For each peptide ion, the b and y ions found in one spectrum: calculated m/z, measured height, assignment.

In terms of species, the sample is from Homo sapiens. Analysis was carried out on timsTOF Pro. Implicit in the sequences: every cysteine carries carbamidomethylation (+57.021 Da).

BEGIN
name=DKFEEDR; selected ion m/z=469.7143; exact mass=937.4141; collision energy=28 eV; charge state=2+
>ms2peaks
1) 290.15: 0.40 <y2+>
2) 391.20: 0.41 <b3+>
3) 419.19: 0.64 <y3+>
4) 548.23: 0.57 <y4+>
5) 649.28: 0.22 <b5+>
6) 695.30: 1.00 <y5+>
7) 764.31: 0.34 <b6+>
END

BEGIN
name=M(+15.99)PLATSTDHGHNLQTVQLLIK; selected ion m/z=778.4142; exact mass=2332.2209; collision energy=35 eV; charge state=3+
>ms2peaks
1) 260.20: 0.46 <y2+>
2) 358.18: 0.64 <b3+>
3) 429.22: 0.10 <b4+>
4) 486.36: 0.45 <y4+>
5) 582.76: 0.45 <b11++>
6) 614.42: 0.58 <y5+>
7) 639.78: 0.59 <b12++>
8) 653.90: 0.62 <y11++>
9) 713.49: 0.34 <y6+>
10) 750.94: 0.75 <y13++>
11) 760.35: 0.64 <b14++>
12) 810.88: 0.53 <b15++>
13) 814.54: 0.46 <y7+>
14) 902.49: 0.82 <y16++>
15) 924.44: 0.41 <b17++>
16) 942.60: 0.54 <y8+>
17) 953.01: 1.00 <y17++>
18) 980.98: 0.43 <b18++>
19) 988.53: 0.79 <y18++>
20) 1037.52: 0.88 <b19++>
21) 1045.07: 0.67 <y19++>
22) 1055.68: 0.37 <y9+>
23) 1093.60: 0.42 <y20++>
24) 1094.06: 0.05 <b20++>
25) 1363.81: 0.50 <y12+>
END

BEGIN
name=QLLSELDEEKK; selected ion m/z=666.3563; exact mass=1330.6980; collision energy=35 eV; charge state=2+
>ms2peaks
1) 275.21: 0.30 <y2+>
2) 355.23: 0.19 <b3+>
3) 442.27: 0.16 <b4+>
4) 533.29: 0.39 <y4+>
5) 648.32: 0.31 <y5+>
6) 761.40: 0.56 <y6+>
7) 890.45: 0.50 <y7+>
8) 977.48: 1.00 <y8+>
9) 1090.56: 0.49 <y9+>
10) 1203.65: 0.29 <y10+>
END

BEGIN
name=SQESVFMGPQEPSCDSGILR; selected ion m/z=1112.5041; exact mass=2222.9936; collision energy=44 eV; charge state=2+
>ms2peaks
1) 531.24: 1.00 <b5+>
2) 545.34: 0.46 <y5+>
3) 678.31: 0.71 <b6+>
4) 809.35: 0.61 <b7+>
5) 820.40: 0.72 <y7+>
6) 866.37: 0.42 <b8+>
7) 963.42: 0.59 <b9+>
8) 1004.48: 0.50 <y9+>
9) 1133.53: 0.66 <y10+>
10) 1415.66: 0.72 <y13+>
11) 1693.77: 0.21 <y15+>
END

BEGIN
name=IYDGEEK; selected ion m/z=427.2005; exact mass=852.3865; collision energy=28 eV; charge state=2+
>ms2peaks
1) 276.16: 0.43 <y2+>
2) 277.15: 0.62 <b2+>
3) 405.20: 0.51 <y3+>
4) 462.22: 0.37 <y4+>
5) 577.25: 0.45 <y5+>
6) 578.25: 0.13 <b5+>
7) 740.31: 1.00 <y6+>
END

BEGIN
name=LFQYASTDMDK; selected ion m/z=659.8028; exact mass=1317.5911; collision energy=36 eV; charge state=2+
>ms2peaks
1) 261.16: 1.00 <b2+>
2) 389.22: 0.45 <b3+>
3) 393.18: 0.46 <y3+>
4) 508.21: 0.41 <y4+>
5) 609.25: 0.20 <y5+>
6) 623.32: 0.76 <b5+>
7) 696.29: 0.34 <y6+>
8) 767.32: 0.63 <y7+>
9) 930.39: 0.48 <y8+>
10) 1058.45: 0.61 <y9+>
END

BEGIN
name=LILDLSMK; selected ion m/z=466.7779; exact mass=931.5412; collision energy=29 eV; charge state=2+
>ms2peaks
1) 365.19: 0.41 <y3+>
2) 478.27: 1.00 <y4+>
3) 593.30: 0.19 <y5+>
4) 706.38: 0.62 <y6+>
5) 786.44: 0.33 <b7+>
6) 819.46: 0.22 <y7+>
END

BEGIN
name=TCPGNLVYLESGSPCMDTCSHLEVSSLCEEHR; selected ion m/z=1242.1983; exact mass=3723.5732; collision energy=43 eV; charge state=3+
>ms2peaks
1) 262.09: 0.40 <b2+>
2) 312.18: 0.73 <y2+>
3) 359.14: 0.38 <b3+>
4) 441.22: 0.32 <y3+>
5) 530.20: 0.26 <b5+>
6) 643.29: 0.17 <b6+>
7) 742.36: 1.00 <b7+>
8) 905.42: 0.11 <b8+>
9) 1017.44: 0.40 <y8+>
10) 1018.50: 0.37 <b9+>
11) 1147.55: 0.30 <b10+>
12) 1173.98: 0.38 <y19++>
13) 1245.55: 0.42 <y10+>
14) 1246.01: 0.53 <y21++>
15) 1289.52: 0.32 <y22++>
16) 1291.60: 0.48 <b12+>
17) 1354.05: 0.47 <y23++>
18) 1354.58: 0.62 <b24++>
19) 1378.63: 0.26 <b13+>
20) 1492.12: 0.29 <y25++>
21) 1598.20: 0.36 <y27++>
END

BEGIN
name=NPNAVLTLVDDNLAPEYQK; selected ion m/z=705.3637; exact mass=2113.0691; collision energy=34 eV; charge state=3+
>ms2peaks
1) 332.67: 0.33 <y5++>
2) 397.18: 0.32 <b4+>
3) 438.23: 0.17 <y3+>
4) 496.25: 0.07 <b5+>
5) 567.28: 0.11 <y4+>
6) 609.34: 0.21 <b6+>
7) 646.31: 0.39 <y11++>
8) 664.33: 0.56 <y5+>
9) 710.38: 0.40 <b7+>
10) 735.37: 1.00 <y6+>
11) 823.47: 0.21 <b8+>
12) 848.45: 0.34 <y7+>
13) 859.45: 0.30 <y15++>
14) 922.54: 0.16 <b9+>
15) 962.49: 0.24 <y8+>
16) 1037.56: 0.17 <b10+>
17) 1152.59: 0.12 <b11+>
18) 1192.55: 0.26 <y10+>
19) 1379.72: 0.16 <b13+>
END